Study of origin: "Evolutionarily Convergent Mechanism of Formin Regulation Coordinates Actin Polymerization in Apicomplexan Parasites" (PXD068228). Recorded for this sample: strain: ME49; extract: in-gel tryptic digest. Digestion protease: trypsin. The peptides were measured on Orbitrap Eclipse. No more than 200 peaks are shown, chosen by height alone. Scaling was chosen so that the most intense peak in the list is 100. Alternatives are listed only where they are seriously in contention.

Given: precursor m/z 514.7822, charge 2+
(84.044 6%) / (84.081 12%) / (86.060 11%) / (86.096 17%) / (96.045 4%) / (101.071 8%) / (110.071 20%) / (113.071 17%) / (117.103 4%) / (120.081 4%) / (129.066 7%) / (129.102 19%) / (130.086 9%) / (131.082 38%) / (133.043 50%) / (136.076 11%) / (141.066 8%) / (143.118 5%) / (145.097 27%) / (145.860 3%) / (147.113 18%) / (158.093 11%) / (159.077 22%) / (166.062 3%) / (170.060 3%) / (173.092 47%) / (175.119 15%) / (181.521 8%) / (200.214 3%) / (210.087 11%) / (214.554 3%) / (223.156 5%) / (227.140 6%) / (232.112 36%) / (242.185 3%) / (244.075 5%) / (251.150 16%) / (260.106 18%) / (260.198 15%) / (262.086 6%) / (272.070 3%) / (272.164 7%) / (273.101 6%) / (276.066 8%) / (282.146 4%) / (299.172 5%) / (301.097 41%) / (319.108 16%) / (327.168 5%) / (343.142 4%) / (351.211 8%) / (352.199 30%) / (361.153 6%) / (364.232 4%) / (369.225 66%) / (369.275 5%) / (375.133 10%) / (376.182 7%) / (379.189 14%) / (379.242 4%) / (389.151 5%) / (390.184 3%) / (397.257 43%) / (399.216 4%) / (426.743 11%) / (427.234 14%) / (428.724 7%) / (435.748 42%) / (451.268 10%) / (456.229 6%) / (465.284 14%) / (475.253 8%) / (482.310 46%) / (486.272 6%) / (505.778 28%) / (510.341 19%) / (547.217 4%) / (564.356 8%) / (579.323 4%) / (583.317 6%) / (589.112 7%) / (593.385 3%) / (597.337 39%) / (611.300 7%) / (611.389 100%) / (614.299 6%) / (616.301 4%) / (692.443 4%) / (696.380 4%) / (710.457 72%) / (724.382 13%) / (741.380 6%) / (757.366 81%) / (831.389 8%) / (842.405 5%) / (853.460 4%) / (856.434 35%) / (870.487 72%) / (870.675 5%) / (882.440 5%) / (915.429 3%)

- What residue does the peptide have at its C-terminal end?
  Lysine (K).

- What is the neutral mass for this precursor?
  It comes to 1027.550 Da, via (m/z − 1.00728) × 2.

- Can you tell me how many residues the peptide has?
  9 amino acid residues.

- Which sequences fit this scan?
  GTC(cam)VTLHLK
Assignment confidence: confident
Lower-ranked matches: none in contention

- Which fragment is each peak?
  y1 +K: 147.113
y2 +L: 260.198
y3 +H: 397.257
y4 +L: 510.341
y5 +T: 611.389
y6 +V: 710.457
y7 +C(cam): 870.487
y7^2+: 435.748
y8^2+ +T: 486.272
b2 +GT: 159.077
b3 +C(cam): 319.108
y1-18: 129.102
y1-17: 130.086
y2-18: 242.185
y6-18: 692.443
y7-17: 853.460
y7-18^2+: 426.743
y7-17^2+: 427.234
b2-18: 141.066
b3-18: 301.097
b6-18: 614.299
b7-18^2+: 376.182
a2: 131.082
p-18^2+: 505.778
int(LH-28): 223.156
int(C(cam)V-28): 232.112
int(TC(cam)-18): 244.075
int(LH): 251.150
int(C(cam)V): 260.106
int(TC(cam)): 262.086
int(TC(cam)V-18): 343.142
int(TLH): 352.199
int(TC(cam)V): 361.153
int(VTLH): 451.268
int(TLHL): 465.284
immonium K-17: 84.081
immonium L/I: 86.096
immonium H: 110.071
immonium C(cam): 133.043